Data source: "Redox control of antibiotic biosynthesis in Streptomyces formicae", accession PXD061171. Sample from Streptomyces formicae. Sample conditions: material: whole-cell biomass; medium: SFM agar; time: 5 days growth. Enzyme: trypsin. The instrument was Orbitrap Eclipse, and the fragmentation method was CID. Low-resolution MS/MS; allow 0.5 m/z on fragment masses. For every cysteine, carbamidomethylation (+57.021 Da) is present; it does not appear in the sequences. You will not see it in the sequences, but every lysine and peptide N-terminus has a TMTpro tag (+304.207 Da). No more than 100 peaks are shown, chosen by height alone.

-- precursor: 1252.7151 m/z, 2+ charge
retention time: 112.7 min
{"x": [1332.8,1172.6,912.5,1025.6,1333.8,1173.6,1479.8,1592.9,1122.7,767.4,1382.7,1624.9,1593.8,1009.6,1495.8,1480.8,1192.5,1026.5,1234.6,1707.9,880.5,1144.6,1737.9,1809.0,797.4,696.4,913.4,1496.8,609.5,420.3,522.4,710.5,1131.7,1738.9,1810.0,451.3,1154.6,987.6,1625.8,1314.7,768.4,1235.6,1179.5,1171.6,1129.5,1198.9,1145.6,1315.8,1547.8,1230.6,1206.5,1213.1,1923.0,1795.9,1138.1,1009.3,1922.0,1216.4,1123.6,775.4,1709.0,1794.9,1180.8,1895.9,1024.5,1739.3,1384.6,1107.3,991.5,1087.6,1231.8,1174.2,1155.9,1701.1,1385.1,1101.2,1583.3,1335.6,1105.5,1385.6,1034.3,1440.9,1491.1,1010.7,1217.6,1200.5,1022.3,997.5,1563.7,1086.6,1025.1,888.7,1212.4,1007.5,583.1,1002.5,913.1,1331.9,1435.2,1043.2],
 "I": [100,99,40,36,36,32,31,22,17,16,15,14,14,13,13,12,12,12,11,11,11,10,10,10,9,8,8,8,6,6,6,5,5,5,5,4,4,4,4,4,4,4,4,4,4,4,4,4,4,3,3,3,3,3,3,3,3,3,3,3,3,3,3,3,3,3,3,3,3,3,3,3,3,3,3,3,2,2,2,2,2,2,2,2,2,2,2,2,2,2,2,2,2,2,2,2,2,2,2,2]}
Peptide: DYLTDLFPILELGTSAK
Confidence in the match: high
PTMs: only the fixed ones | Mass error: +3.4 ppm | Backbone bonds with an ion: 15 of 16 | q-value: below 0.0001
Fragment annotation:
420.3 b1
451.3 y1
522.4 y2
696.4 b3
710.5 y4
767.4 y5
768.4 y5+i
797.4 b4
880.5 y6
912.5 b5
991.5 y7-H2O
997.5 a6
1007.5 b6-H2O
1009.6 y7
1010.7 y7+i
1025.6 b6
1026.5 b6+i
1122.7 y8
1123.6 y8+i
1144.6 a7
1154.6 b7-H2O
1172.6 b7
1173.6 b7+i
1314.7 y10-H2O
1332.8 y10
1333.8 y10+i
1382.7 b9
1479.8 y11
1480.8 y11+i
1495.8 b10
1496.8 b10+i
1592.9 y12
1593.8 y12+i
1624.9 b11
1625.8 b11+i
1707.9 y13
1709.0 y13+i
1737.9 b12
1738.9 b12+i
1794.9 b13
1795.9 b13+i
1809.0 y14
1810.0 y14+i
1895.9 b14
1922.0 y15
1923.0 y15+i